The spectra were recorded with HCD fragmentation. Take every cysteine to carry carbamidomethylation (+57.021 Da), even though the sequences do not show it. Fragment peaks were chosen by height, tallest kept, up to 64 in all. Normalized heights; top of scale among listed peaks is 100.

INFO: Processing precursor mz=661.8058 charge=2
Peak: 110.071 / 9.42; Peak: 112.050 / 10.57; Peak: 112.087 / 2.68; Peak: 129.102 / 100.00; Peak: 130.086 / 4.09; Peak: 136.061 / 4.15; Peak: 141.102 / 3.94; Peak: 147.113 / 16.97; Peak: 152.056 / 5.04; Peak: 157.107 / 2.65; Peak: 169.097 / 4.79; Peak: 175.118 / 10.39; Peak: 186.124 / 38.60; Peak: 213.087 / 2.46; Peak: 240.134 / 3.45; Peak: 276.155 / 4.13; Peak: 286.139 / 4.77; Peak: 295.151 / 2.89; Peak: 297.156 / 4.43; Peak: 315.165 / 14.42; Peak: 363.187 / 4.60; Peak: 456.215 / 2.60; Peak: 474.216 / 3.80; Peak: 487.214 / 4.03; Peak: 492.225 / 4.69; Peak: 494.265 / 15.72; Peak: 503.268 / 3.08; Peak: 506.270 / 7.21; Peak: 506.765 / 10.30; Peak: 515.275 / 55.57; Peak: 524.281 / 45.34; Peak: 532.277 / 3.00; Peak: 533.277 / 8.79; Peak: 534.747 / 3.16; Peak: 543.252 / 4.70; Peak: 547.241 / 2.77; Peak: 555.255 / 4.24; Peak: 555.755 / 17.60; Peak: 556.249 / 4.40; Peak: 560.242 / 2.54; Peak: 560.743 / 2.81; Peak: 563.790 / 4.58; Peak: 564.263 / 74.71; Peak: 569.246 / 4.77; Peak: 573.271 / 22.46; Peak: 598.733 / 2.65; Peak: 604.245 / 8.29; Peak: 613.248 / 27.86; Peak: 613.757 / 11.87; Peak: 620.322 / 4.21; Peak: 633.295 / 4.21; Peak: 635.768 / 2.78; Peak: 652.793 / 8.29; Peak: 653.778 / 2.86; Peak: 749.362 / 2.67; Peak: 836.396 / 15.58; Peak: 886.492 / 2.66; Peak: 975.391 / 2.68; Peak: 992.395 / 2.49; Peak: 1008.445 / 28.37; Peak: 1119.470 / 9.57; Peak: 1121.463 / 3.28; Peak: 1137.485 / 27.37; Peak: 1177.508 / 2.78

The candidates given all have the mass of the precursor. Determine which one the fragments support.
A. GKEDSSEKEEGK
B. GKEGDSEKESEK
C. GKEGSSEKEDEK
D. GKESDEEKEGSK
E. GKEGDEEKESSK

Option B: GKEGDSEKESEK.

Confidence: 0.99
Identified fragments: 129.102 y_1-H2O, 130.086 y_1-NH3, 147.113 y_1, 169.097 b_2-NH3, 186.124 b_2, 276.155 y_2, 297.156 b_3-H2O, 315.165 b_3, 363.187 y_3, 474.216 y_4-H2O, 487.214 b_5, 492.225 y_4, 560.242 y_10-H2O 2+, 560.743 y_10-H2O 2+ isotope, 569.246 y_10 2+, 620.322 y_5, 633.295 y_11 2+, 652.793 prec-H2O 2+, 749.362 y_6, 836.396 y_7, 1008.445 y_9, 1119.470 y_10-H2O, 1137.485 y_10